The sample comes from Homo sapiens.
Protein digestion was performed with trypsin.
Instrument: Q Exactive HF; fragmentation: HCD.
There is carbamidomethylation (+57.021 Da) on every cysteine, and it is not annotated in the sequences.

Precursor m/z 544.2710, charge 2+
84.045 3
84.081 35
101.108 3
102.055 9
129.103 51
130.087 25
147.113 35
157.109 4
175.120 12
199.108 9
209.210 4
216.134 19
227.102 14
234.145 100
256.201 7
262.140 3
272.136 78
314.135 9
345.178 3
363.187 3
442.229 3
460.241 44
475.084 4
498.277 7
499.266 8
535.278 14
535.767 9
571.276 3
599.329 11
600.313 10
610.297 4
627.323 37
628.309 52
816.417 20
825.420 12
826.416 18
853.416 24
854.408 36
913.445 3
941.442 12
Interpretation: RN[Deamidated]LNEPESK
Confidence: 99%
Theoretical neutral mass: 1086.5306 Da; Precursor mass error: -2.9 ppm; Intensity explained: 81%; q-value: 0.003; Measured neutral mass: 1086.527 Da
Ions assigned:
mz,ion
147.113,y1
234.145,y2
363.187,y3
460.241,y4
816.417,y7
272.136,b2
499.266,b4
628.309,b5
854.408,b7
941.442,b8
129.103,y1-H2O
130.087,y1-NH3
216.134,y2-H2O
345.178,y3-H2O
442.229,y4-H2O
571.276,y5-H2O
610.297,b5-H2O
600.313,a5
913.445,a8
535.278,prec-H2O^2
535.767,prec-NH3^2
199.108,int EP-CO
227.102,int EP
314.135,int PES
84.045,imm. E-H2O
84.081,imm. K-NH3
101.108,imm. K
102.055,imm. E